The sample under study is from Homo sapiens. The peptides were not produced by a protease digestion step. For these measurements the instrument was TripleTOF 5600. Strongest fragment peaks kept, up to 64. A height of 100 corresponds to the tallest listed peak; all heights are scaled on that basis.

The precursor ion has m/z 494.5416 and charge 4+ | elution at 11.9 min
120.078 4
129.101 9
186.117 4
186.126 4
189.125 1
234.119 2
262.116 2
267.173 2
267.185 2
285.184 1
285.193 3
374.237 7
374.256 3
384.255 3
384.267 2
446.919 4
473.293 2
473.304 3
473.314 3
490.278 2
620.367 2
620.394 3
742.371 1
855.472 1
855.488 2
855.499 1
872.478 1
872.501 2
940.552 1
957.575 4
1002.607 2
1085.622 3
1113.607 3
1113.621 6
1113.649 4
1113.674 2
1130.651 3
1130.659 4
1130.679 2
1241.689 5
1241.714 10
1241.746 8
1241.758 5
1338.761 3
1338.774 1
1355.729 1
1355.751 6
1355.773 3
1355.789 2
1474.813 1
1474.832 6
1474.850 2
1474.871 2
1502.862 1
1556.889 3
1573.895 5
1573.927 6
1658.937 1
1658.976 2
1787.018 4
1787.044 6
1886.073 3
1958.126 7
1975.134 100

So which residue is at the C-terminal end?
Alanine (A).

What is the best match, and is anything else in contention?
* IGQRRFNLQKNFVGKVA	near certain

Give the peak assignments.
1975.13 precursor | 1241.71 b10 | 374.24 y4 | 1113.62 b9 | 1474.83 a12 | 1787.02 b15 | 120.08 imm F | 1355.77 b11 | 473.30 y5 | 1338.76 b11-NH3 | 1085.62 a9 | 1886.07 b16 | 620.37 y6 | 490.28 precursor-NH3^4 | 872.48 b7 | 189.13 y2 | 1658.94 b14 | 855.47 b7-NH3 | 1502.86 b12

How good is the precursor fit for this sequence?
The calculated value is m/z 494.5392, and the resulting error is +4.9 ppm.

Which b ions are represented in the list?
b7, b9, b10, b11, b12, b14, b15 and b16.

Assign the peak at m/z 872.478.
Ion: b7. m/z: 872.478. Corresponds to the first 7 residues (IGQRRFN), charge 1+.

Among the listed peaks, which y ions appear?
y2, y4, y5 and y6.